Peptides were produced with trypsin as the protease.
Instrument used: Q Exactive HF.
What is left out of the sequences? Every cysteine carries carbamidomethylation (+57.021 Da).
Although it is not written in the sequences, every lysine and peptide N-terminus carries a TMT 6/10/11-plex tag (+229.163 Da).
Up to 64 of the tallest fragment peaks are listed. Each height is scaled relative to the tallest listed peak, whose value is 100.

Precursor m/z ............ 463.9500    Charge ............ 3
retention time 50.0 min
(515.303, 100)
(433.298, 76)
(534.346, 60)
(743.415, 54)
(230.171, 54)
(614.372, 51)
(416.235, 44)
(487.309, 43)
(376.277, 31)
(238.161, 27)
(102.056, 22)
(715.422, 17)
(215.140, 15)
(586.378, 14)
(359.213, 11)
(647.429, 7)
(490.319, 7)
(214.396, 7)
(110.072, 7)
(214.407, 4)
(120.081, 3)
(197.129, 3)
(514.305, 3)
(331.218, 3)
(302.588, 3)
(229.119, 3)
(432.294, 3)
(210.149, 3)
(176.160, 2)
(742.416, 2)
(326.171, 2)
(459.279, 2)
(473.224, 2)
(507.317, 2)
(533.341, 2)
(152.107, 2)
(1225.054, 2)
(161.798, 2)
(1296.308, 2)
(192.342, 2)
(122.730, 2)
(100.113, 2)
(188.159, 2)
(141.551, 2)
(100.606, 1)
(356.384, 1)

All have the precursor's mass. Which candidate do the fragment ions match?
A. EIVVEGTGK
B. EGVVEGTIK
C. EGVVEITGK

Option C: EGVVEITGK. Matched b and y ion counts: 4 for A, 7 for B and 9 for C.

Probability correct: 99%
Fragment annotation: y1+ (376.277), y2+ (433.298), y3+ (534.346), y4+ (647.429), b1+ (359.213), b2+ (416.235), b3+ (515.303), b4+ (614.372), b5+ (743.415), y8-H2O++ (507.317), a1+ (331.218), a3+ (487.309), a4+ (586.378), a5+ (715.422), IT-H2O internal (197.129), IT internal (215.140), VE internal (229.119), imm E (102.056), tag ion (230.171)